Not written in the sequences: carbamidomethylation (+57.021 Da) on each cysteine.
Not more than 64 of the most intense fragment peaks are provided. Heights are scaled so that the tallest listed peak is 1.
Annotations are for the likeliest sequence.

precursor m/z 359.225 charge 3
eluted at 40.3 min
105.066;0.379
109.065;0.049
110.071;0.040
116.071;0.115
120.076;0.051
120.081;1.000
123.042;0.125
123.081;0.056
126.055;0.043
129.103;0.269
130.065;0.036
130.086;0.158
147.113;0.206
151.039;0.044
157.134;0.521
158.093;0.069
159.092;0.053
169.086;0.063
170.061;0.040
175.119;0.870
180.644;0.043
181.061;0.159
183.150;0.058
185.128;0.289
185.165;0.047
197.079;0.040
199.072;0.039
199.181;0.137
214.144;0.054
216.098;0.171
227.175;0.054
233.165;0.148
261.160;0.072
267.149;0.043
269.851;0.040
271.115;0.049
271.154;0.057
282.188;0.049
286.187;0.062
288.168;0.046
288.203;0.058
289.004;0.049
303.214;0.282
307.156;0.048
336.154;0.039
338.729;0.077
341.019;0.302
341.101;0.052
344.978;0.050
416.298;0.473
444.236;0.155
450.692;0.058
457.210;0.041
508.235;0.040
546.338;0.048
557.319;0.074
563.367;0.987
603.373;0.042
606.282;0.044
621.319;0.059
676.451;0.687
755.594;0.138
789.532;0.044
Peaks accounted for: 175.12 -> y1, 303.21 -> y2, 416.30 -> y3, 563.37 -> y4, 282.19 -> y4²⁺, 676.45 -> y5, 338.73 -> y5²⁺, 789.53 -> y6, 216.10 -> b2, 158.09 -> y1-NH3, 286.19 -> y2-NH3, 546.34 -> y4-NH3, 199.07 -> b2-NH3, 157.13 -> int. AL-CO, 185.13 -> int. AL, 199.18 -> int. LL-CO, 227.18 -> int. LL, 233.17 -> int. LF-CO, 261.16 -> int. LF, 120.08 -> F immonium
Suggested sequence: SQALLFIKR (prob. 0.99)
Molecular formula: C50H86N14O12 | Explained intensity: 63% | Protein's organism: Homo sapiens | Measured neutral mass: 1074.653 Da | Order not shown by the fragments: S1-Q2

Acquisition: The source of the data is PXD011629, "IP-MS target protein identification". The proteins had been digested by trypsin. The fragments were produced by HCD.